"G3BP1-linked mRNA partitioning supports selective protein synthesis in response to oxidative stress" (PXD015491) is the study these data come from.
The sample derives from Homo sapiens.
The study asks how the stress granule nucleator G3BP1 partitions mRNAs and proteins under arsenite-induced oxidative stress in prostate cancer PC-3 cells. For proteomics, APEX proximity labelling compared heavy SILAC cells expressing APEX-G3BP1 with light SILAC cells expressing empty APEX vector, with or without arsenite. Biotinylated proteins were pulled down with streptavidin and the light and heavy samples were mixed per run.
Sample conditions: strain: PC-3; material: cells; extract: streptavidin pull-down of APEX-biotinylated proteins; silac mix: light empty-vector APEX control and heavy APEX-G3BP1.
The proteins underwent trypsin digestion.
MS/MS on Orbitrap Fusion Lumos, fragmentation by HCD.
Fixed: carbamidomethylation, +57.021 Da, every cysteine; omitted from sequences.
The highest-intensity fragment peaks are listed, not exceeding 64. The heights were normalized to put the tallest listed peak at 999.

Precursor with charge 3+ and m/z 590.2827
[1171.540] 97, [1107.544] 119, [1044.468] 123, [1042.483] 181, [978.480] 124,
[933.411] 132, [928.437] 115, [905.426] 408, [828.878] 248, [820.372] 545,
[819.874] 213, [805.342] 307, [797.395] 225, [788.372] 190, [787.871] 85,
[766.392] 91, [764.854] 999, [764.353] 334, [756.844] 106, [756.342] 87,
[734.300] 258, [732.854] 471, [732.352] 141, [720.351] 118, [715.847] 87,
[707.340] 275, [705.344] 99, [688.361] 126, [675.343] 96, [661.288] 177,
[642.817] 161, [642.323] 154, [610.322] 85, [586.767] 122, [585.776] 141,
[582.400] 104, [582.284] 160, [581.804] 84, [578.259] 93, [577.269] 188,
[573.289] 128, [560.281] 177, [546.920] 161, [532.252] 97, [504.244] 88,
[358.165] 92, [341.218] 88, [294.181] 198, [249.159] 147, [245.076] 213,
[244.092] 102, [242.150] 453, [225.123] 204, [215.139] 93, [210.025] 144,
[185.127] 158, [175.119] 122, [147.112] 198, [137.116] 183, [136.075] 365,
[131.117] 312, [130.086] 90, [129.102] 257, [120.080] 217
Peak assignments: y1 = 185.127 | b2-17 = 225.123 | b2 = 242.150 | DEI internal = 358.165 | y4 = 532.252 | y9-17(2+) = 577.269 | b5-17 = 582.284 | y9(2+) = 585.776 | y10-64(2+) = 610.322 | y10(2+) = 642.323 | y5 = 661.288 | y12-64(2+) = 732.352 | y12(2+) = 764.353 | y6 = 797.395 | y13-17(2+) = 819.874 | y7 = 928.437 | y8-64 = 978.480 | y8 = 1042.483
Match: LQDEIQNMK(+8)EEM(ox)AR(+10)
Est. probability: 0.99
Formula: C58[13C]12H119N15[15N]6O27S2 | Error: +0.7 ppm | Share of listed intensity explained: 27% | Protein match: Vimentin (VIM, P08670) | Measured neutral mass: 1767.826 Da | Residues whose order the peaks leave open: L1-Q2, D3-E4, E11-A13